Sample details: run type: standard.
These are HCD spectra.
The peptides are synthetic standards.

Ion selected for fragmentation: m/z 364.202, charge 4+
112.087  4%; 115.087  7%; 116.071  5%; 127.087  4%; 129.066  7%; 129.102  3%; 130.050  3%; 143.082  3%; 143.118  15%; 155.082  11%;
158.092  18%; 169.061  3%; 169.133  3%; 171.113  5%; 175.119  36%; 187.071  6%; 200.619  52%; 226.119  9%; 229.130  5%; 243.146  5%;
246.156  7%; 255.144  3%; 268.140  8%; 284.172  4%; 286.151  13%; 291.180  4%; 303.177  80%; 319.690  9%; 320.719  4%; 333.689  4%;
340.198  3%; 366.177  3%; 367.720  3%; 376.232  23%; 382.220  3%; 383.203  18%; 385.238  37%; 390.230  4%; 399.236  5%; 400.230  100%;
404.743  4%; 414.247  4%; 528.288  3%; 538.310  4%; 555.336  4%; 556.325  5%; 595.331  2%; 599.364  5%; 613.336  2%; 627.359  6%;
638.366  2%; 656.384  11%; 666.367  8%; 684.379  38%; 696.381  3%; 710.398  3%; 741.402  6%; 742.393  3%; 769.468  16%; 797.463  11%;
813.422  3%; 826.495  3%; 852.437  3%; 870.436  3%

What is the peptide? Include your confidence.
EKRAAAGLEGAPGAR (confidence 99%)

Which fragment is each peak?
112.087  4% [Imm-R-17]; 115.087  7% [internal AA-28]; 116.071  5% [?]; 127.087  4% [internal PG-28]; 129.066  7% [internal AG]; 129.102  3% [?]; 130.050  3% [?]; 143.082  3% [internal AA]; 143.118  15% [internal GL-28]; 155.082  11% [internal PG];
158.092  18% [y1-17]; 169.061  3% [internal EG-18]; 169.133  3% [?]; 171.113  5% [internal GL]; 175.119  36% [y1]; 187.071  6% [internal EG]; 200.619  52% [y4^2+]; 226.119  9% [internal GAP]; 229.130  5% [y2-17]; 243.146  5% [b4^2+];
246.156  7% [y2]; 255.144  3% [?]; 268.140  8% [?]; 284.172  4% [?]; 286.151  13% [y3-17]; 291.180  4% [?]; 303.177  80% [y3]; 319.690  9% [?]; 320.719  4% [?]; 333.689  4% [b7-18^2+];
340.198  3% [?]; 366.177  3% [?]; 367.720  3% [?]; 376.232  23% [?]; 382.220  3% [y4-18]; 383.203  18% [y4-17]; 385.238  37% [?]; 390.230  4% [b8-18^2+]; 399.236  5% [b8^2+]; 400.230  100% [y4];
404.743  4% [?]; 414.247  4% [b3]; 528.288  3% [y6]; 538.310  4% [b5-18]; 555.336  4% [?]; 556.325  5% [b5]; 595.331  2% [?]; 599.364  5% [a6]; 613.336  2% [?]; 627.359  6% [b6];
638.366  2% [?]; 656.384  11% [a7]; 666.367  8% [b7-18]; 684.379  38% [b7]; 696.381  3% [?]; 710.398  3% [?]; 741.402  6% [?]; 742.393  3% [?]; 769.468  16% [a8]; 797.463  11% [b8];
813.422  3% [?]; 826.495  3% [?]; 852.437  3% [?]; 870.436  3% [?]

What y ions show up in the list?
y1, y2, y3, y4 and y6.